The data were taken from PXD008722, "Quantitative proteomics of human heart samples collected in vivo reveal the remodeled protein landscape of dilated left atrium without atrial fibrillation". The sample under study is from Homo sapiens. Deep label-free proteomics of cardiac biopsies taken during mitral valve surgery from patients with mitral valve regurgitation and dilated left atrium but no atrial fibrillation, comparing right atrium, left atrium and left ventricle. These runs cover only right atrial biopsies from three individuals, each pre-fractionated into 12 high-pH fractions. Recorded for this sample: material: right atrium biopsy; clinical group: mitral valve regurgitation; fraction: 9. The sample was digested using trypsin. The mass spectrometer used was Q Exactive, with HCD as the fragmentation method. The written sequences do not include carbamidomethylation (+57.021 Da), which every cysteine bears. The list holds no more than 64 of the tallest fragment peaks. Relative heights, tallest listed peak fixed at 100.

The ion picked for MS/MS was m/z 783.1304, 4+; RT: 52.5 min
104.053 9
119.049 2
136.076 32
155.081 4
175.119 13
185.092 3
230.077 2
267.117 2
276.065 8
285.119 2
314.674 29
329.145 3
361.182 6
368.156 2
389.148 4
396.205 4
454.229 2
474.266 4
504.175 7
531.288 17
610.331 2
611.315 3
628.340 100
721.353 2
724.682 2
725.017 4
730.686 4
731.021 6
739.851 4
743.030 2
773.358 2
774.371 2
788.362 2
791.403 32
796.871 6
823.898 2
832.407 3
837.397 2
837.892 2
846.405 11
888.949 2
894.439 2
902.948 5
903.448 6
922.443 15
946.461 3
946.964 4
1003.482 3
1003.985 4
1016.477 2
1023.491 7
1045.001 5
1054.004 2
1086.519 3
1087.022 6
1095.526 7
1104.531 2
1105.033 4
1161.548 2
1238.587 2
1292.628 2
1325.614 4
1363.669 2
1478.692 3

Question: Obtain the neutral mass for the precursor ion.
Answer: Using (m/z − 1.00728) × 4, the mass is 3128.492 Da.

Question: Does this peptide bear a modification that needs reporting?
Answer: Modified: yes (deamidation on N12).

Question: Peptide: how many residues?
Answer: 28 amino acid residues.

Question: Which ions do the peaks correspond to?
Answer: 175.119 is y1; 361.182 is y3; 474.266 is y4; 531.288 is y5; 628.340 is y6; 314.674 is y6^2; 791.403 is y7; 396.205 is y7^2; 922.443 is y8; 1023.491 is y9; 1238.587 is y12; 1325.614 is y13; 276.065 is b2; 389.148 is b3; 504.175 is b4; 773.358 is b6; 1016.477 is b8; 1292.628 is b10; 1363.669 is b11; 1478.692 is b12; 739.851 is b12^2; 796.871 is b13^2; 846.405 is b14^2; 902.948 is b15^2; 946.461 is b16^2; 1003.482 is b18^2; 1054.004 is b19^2; 1104.531 is b20^2; 610.331 is y6-18; 611.315 is y6-17; 774.371 is y7-17; 788.362 is b13-17^2; 837.397 is b14-18^2; 837.892 is b14-17^2; 894.439 is b15-17^2; 1045.001 is b19-18^2; 1095.526 is b20-18^2; 1161.548 is b21-17^2; 155.081 is internal-PG; 230.077 is internal-N(deam)N; 329.145 is internal-N(deam)NV; 454.229 is internal-PGIAD; 104.053 is immonium M; 136.076 is immonium Y; 903.448 is b15^2 iso1; 946.964 is b16^2 iso1; 1003.985 is b18^2 iso1; 1105.033 is b20^2 iso1

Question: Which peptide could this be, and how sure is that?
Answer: CDIDIRKDLYAN(deam)NVLSGGTTMYPGIADR (near certain)

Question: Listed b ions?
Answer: b2, b3, b4, b6, b8, b10, b11, b12, b13, b14, b15, b16, b18, b19 and b20.

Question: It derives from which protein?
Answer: Actin, aortic smooth muscle (ACTA2, P62736), residues 287 to 314 (shared; other genes: 2).